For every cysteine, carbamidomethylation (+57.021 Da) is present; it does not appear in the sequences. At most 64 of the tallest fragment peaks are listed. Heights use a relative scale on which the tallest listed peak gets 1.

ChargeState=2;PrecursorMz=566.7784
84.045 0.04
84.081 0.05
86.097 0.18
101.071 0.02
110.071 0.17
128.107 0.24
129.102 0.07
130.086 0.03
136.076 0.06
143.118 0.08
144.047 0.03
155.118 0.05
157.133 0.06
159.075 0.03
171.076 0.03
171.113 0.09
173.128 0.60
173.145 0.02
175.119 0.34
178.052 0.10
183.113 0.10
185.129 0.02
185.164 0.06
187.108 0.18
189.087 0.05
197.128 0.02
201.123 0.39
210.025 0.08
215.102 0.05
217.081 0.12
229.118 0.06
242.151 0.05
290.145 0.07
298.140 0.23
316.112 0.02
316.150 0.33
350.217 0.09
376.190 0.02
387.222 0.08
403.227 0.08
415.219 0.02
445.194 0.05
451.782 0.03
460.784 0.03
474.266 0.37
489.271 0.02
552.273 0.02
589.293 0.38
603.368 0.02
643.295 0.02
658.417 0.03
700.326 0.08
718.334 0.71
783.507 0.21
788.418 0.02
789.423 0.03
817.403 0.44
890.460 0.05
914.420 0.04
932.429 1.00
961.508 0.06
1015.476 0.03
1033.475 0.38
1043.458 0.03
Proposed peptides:
#1 VTDVEDALDR (secure)
Modified residues: none
Elemental formula: C46H77N13O20
Theoretical neutral mass: 1131.5408 Da
Mass error: +1.3 ppm
Matched intensity: 77%
Bond coverage: 9 of 9
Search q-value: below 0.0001
Source protein: Phosphoglucosamine mutase (glmM, A0A9R0NRE6)
Neutral mass: 1131.542 Da
Identified fragments: 175.119: y1 | 290.145: y2 | 403.227: y3 | 474.266: y4 | 589.293: y5 | 718.334: y6 | 817.403: y7 | 932.429: y8 | 1033.475: y9 | 201.123: b2 | 316.150: b3 | 415.219: b4 | 700.326: y6-H2O | 914.420: y8-H2O | 1015.476: y9-H2O | 183.113: b2-H2O | 298.140: b3-H2O | 173.128: a2 | 387.222: a4 | 157.133: internal AL-CO | 185.129: internal AL | 187.108: internal DV-CO | 189.087: internal TD-CO | 215.102: internal DV | 217.081: internal TD | 229.118: internal VE | 316.112: internal EDA | 445.194: internal TDVE | 84.045: Imm-E-H2O | 86.097: Imm-L/I

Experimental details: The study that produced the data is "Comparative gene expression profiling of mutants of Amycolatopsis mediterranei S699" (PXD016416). Sample: Amycolatopsis mediterranei S699. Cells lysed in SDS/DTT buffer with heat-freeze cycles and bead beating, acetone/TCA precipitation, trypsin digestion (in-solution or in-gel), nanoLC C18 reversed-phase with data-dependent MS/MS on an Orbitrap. Sample details: material: cells. Digestion enzyme: trypsin. Run on Q Exactive.